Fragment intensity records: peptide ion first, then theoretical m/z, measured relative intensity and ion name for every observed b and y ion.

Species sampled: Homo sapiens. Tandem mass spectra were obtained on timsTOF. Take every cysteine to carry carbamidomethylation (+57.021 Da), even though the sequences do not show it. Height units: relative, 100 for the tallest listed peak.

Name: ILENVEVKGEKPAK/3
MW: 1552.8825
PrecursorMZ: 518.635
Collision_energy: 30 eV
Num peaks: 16
315.203 32 y3
428.766 18 y8^2
443.298 21 y4
491.782 35 b9^2
493.287 25 y9^2
542.822 26 y10^2
569.329 16 b5
599.843 37 y11^2
629.362 100 y6
664.364 59 y12^2
704.396 20 b13^2
720.906 35 y13^2
757.457 47 y7
856.525 15 y8
985.568 29 y9
1084.636 5 y10

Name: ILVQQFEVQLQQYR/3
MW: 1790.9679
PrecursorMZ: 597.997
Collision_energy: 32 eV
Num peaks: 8
454.302 33 b4
466.241 30 y3
532.280 43 y8^2
582.361 28 b5
594.299 100 y4
707.383 36 y5
729.429 56 b6
835.442 91 y6

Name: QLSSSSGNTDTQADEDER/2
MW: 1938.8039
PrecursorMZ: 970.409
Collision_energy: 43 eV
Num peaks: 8
329.182 45 b3
419.188 38 y3
548.231 35 y4
663.258 100 y5
734.295 29 y6
963.401 30 y8
1078.428 56 y9
1437.572 10 y13

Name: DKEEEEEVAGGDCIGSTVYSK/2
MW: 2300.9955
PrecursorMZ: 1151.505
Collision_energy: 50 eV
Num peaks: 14
373.172 70 b3
397.208 25 y3
631.257 53 b5
684.356 33 y6
741.378 100 y7
760.300 34 b6
889.342 30 b7
988.411 18 b8
1014.492 37 y9
1059.448 50 b9
1129.519 48 y10
1243.562 17 y12
1314.599 45 y13
1618.654 34 b15

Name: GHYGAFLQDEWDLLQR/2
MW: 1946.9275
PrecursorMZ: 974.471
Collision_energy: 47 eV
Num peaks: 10
358.151 53 b3
415.172 41 b4
486.210 83 b5
633.278 50 b6
746.362 100 b7
830.452 77 y6
874.421 36 b8
989.448 37 b9
1074.521 41 y8
1202.580 21 y9

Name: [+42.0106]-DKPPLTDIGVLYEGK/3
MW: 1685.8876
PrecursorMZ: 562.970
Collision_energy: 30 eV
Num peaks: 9
333.177 23 y3
490.258 57 b9^2
496.240 62 y4
497.266 90 y9^2
609.324 48 y5
701.385 55 y13^2
708.393 100 y6
979.509 35 b9
1078.578 36 b10

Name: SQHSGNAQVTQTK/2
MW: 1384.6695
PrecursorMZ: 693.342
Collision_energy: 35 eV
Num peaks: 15
248.160 63 y2
353.157 37 b3
376.219 41 y3
440.189 33 b4
477.267 50 y4
576.335 50 y5
682.290 100 b7
704.394 62 y6
775.431 86 y7
810.349 51 b8
909.417 45 b9
946.495 52 y9
1010.465 66 b10
1033.527 48 y10
1138.524 20 b11

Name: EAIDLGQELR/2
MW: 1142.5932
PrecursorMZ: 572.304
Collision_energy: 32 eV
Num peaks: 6
288.203 98 y2
545.304 100 y4
602.326 85 y5
715.410 73 y6
830.437 82 y7
943.521 88 y8

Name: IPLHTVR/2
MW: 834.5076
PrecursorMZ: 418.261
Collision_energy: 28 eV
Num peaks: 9
175.119 9 y1
211.144 12 b2
324.228 15 b3
375.235 47 y3
461.287 23 b4
512.294 100 y4
625.378 65 y5
661.403 1 b6
722.431 22 y6

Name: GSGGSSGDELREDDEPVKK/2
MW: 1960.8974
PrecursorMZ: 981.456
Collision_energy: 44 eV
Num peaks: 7
275.208 36 y2
433.168 47 b6
471.329 100 y4
600.372 66 y5
605.216 42 b8
715.398 55 y6
1247.513 32 b13

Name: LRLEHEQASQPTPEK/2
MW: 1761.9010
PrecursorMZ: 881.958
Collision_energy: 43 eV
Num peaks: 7
373.208 75 y3
474.256 75 y4
571.309 100 y5
649.378 46 b5
778.421 99 b6
906.479 97 b7
1064.548 94 b9

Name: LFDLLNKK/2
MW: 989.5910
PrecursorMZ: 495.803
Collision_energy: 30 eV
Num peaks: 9
275.208 39 y2
376.187 41 b3
389.251 100 y3
489.271 7 b4
502.335 85 y4
602.355 30 b5
615.419 34 y5
730.446 72 y6
877.514 70 y7